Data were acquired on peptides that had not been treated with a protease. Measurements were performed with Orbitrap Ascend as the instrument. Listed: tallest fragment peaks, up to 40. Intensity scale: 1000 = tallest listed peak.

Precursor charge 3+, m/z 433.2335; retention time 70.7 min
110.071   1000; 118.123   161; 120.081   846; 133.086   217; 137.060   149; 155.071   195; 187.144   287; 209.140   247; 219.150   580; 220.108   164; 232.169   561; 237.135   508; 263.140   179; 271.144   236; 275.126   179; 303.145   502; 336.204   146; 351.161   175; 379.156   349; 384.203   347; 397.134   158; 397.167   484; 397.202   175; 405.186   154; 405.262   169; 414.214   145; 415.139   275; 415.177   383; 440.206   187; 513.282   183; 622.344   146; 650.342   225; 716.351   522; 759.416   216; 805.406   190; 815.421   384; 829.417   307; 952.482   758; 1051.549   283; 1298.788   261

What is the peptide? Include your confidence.
VFVHVYIHHF
Certainty: 0.99

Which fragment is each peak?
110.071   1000 imm. H; 118.123   161 ?; 120.081   846 imm. F; 133.086   217 ?; 137.060   149 ?; 155.071   195 ?; 187.144   287 ?; 209.140   247 int(VH-CO); 219.150   580 a2; 220.108   164 ?; 232.169   561 ?; 237.135   508 int(VH); 263.140   179 int(VY); 271.144   236 ?; 275.126   179 int(HH); 303.145   502 y2; 336.204   146 int(VHV); 351.161   175 ?; 379.156   349 ?; 384.203   347 int(FVH); 397.134   158 ?; 397.167   484 ?; 397.202   175 ?; 405.186   154 ?; 405.262   169 ?; 414.214   145 int(YIH); 415.139   275 ?; 415.177   383 ?; 440.206   187 y3; 513.282   183 int(HVYI); 622.344   146 ?; 650.342   225 ?; 716.351   522 y5; 759.416   216 ?; 805.406   190 ?; 815.421   384 y6; 829.417   307 ?; 952.482   758 y7; 1051.549   283 y8; 1298.788   261 ?

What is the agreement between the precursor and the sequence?
We calculate m/z 433.2329, so the error is +1.5 ppm.

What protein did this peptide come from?
MOB kinase activator 3A (MOB3A, Q96BX8), residues 162 to 171; the same sequence is also encoded elsewhere (other genes: 2).

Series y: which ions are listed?
y2, y3, y5, y6, y7 and y8.